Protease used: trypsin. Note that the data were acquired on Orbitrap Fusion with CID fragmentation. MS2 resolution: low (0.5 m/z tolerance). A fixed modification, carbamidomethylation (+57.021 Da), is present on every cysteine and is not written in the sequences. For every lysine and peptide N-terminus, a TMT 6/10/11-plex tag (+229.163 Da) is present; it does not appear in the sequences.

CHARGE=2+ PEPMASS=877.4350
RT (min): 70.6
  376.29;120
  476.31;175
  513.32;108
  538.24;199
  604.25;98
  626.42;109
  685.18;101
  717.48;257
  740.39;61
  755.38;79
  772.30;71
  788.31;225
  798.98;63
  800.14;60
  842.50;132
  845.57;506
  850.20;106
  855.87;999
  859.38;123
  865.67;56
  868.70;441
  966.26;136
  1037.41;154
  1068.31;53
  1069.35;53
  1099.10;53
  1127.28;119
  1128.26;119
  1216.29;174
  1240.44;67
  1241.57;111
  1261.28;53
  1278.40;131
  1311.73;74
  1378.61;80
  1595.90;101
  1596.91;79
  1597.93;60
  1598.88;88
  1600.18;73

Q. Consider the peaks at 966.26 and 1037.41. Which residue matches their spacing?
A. A difference of 71.15 is observed; it matches alanine (A), residue mass 71.04.

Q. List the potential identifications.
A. MDQIAPESDYSLR - 0.99

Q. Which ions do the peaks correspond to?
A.
b2: 476.31
y4: 538.24
b3: 604.25
b4: 717.48
y6: 740.39
b5: 788.31
precursor-H2O 2+: 868.70
y8: 966.26
y9: 1037.41
b9: 1216.29
y11: 1278.40

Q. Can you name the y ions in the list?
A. y4, y6, y8, y9 and y11.

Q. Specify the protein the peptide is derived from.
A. MORC family CW-type zinc finger protein 3 (MORC3, Q14149), residues 240 to 252.

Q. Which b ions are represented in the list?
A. b2, b3, b4, b5 and b9.